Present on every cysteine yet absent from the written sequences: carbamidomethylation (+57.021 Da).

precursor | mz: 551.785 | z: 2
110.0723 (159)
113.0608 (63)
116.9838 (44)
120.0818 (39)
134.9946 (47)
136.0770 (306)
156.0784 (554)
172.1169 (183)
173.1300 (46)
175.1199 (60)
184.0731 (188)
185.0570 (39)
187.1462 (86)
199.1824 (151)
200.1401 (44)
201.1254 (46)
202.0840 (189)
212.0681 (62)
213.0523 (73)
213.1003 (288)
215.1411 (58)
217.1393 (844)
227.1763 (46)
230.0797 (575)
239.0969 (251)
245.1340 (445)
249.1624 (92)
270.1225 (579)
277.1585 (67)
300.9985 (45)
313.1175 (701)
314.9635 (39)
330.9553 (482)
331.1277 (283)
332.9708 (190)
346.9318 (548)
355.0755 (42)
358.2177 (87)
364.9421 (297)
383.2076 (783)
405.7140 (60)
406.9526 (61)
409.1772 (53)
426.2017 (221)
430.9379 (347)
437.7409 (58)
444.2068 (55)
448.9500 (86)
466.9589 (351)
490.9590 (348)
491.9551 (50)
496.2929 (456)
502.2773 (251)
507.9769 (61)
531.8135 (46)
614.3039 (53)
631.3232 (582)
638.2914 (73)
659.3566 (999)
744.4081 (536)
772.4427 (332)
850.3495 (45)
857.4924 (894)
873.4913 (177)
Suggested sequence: NDTIYILGGH, probability 99%
Modifications: none
Calculated monoisotopic mass: 1101.5455 Da
Intensity explained: 47%
Backbone bonds with an ion: 8 of 9
Measured neutral mass: 1101.555 Da
Order taken from the database: N1-D2
Identified fragments: 659.3566 y6; 383.2076 y4; 313.1175 b3-H2O; 270.1225 y3; 230.0797 b2; 156.0784 y1; 496.2929 y5; 772.4427 y7; 136.0770 immonium Y; 213.1003 y2; 331.1277 b3; 426.2017 b4-H2O; 202.0840 a2; 873.4913 y8; 110.0723 immonium H; 199.1824 IL-CO internal; 249.1624 IY-CO internal; 187.1462 TI-CO internal; 213.0523 b2-NH3; 277.1585 IY internal; 212.0681 b2-H2O; 215.1411 TI internal; 227.1763 IL internal

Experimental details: The sample comes from Homo sapiens. Fragmentation technique: HCD.